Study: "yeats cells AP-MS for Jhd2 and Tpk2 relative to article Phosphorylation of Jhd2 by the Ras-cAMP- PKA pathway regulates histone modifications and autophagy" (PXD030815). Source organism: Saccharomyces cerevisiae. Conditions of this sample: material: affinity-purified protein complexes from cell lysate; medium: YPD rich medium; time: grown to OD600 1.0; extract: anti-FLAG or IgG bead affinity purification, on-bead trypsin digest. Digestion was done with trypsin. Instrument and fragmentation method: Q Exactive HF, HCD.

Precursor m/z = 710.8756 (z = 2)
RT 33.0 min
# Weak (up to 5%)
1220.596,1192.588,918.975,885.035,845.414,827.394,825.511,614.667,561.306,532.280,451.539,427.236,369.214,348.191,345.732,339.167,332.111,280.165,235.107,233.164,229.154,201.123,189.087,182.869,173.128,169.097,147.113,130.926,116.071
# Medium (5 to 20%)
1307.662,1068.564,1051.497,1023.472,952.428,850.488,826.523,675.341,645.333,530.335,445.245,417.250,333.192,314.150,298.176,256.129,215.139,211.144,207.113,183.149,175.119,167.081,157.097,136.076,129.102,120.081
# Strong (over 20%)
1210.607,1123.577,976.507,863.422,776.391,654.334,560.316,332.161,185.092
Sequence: IPSFLSTDNIGTR
Confidence in the match: very high
PTMs: none
Chemical formula: C62H101N17O21
Calculated mass: 1419.7358 Da
Matched intensity: 80%
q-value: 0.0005
Protein: V-type proton ATPase catalytic subunit A (VMA1, P17255)
Location: 586-598
Neutral mass: 1419.737 Da
Order not fixed by the main ion series: N9-I10, G11-T12
Fragment annotation: 120.081 imm. F, 157.097 internal PS-CO, 167.081 internal PS-H2O, 173.128 internal LS-CO, 175.119 y1, 183.149 a2, 185.092 internal PS, 189.087 internal ST, 201.123 internal LS, 207.113 internal SF-CO, 211.144 b2, 235.107 internal SF, 280.165 b3-H2O, 298.176 b3, 314.150 internal PSF-H2O, 332.161 internal PSF, 333.192 y3, 348.191 internal SFL, 417.250 a4, 427.236 b4-H2O, 445.245 b4, 532.280 internal PSFLS, 560.316 y5, 645.333 y12-H2O^2, 654.334 y12^2, 675.341 y6, 776.391 y7, 845.414 y8-H2O, 863.422 y8, 976.507 y9, 1123.577 y10, 1192.588 y11-H2O, 1210.607 y11, 1307.662 y12